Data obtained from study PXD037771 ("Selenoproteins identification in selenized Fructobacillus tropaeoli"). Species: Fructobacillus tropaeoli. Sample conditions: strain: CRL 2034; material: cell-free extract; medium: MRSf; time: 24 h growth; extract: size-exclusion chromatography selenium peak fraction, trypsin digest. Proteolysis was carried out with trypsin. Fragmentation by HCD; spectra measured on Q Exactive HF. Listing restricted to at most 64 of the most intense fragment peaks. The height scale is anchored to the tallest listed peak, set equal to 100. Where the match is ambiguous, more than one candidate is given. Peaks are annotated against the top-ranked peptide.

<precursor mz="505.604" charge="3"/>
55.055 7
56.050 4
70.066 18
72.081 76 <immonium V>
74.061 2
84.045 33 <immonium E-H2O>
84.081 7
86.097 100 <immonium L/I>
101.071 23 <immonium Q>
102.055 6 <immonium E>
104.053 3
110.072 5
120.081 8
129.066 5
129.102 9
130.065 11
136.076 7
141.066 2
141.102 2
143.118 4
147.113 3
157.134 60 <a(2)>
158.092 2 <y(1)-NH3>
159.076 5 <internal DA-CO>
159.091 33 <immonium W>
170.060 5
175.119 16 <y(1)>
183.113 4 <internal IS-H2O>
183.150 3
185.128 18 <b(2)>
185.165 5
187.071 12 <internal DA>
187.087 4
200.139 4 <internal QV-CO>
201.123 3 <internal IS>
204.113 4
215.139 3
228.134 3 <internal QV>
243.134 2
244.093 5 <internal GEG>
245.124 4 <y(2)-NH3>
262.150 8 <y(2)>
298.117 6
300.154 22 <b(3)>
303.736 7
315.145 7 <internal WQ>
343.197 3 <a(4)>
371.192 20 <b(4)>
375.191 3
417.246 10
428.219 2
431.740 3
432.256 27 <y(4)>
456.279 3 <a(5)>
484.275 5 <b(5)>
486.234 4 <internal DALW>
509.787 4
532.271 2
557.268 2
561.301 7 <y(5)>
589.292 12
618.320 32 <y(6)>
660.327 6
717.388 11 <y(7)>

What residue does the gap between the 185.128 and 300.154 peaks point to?
Difference 115.026, in line with aspartate (D) (residue mass 115.027).

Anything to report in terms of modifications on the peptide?
Nope.

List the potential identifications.
  AIDALWQVGEGISR, 0.99

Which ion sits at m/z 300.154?
m/z 300.154 is labelled b(3), which refers to the first 3 residues (AID), charge 1+.